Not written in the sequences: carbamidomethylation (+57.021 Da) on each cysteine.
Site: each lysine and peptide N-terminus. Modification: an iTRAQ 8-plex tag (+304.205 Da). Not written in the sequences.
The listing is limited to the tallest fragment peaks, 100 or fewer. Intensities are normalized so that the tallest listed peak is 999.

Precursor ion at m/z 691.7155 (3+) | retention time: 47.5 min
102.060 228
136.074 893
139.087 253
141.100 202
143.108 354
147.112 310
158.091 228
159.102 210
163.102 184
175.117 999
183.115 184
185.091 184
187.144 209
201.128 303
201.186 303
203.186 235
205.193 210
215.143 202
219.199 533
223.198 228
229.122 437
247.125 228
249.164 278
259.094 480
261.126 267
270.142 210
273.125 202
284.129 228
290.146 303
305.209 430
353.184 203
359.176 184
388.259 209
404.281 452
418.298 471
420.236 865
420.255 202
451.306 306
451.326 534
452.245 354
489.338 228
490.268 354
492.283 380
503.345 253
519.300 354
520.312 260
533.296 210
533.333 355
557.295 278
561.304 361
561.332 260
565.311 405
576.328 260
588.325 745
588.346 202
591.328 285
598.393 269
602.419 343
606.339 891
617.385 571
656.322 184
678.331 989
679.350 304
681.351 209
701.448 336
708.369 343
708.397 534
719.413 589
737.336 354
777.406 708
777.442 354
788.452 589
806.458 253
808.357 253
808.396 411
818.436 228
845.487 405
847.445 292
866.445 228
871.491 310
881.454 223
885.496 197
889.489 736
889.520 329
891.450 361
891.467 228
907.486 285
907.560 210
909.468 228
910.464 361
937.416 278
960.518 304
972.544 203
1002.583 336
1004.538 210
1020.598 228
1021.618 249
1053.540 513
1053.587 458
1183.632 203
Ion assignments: 175.117 y1 | 678.331 y6 | 136.074 imm(Y) | 606.339 b3 | 420.236 b1 | 588.325 b3-H2O | 889.489 b6-H2O | 777.406 y7 | 788.452 b5-H2O | 719.413 b4 | 1053.540 y9 | 305.209 cleaved tag | 490.268 y4 | 519.300 b2 | 1002.583 b7-H2O | 290.146 y2 | 907.486 b6 | 806.458 b5 | 158.091 y1-NH3 | 818.436 y15-H2O^2 | 1020.598 b7 | 1183.632 b8 | 273.125 y2-NH3
Candidates, best first: {"DVSISTLYLVSTTVDR": "high"}
Modifications: only the fixed ones
Formula: C84[13C]7H153N22[15N]O31
Precursor mass error: -3.0 ppm
Backbone bonds with an ion: 13 of 15
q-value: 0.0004
Protein's organism: Felis catus
Measured neutral mass: 2072.125 Da

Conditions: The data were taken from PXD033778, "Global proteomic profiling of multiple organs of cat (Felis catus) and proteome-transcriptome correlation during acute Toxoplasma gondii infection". The sample material stems from Felis catus. The protease used was trypsin. Recorded on TripleTOF 5600.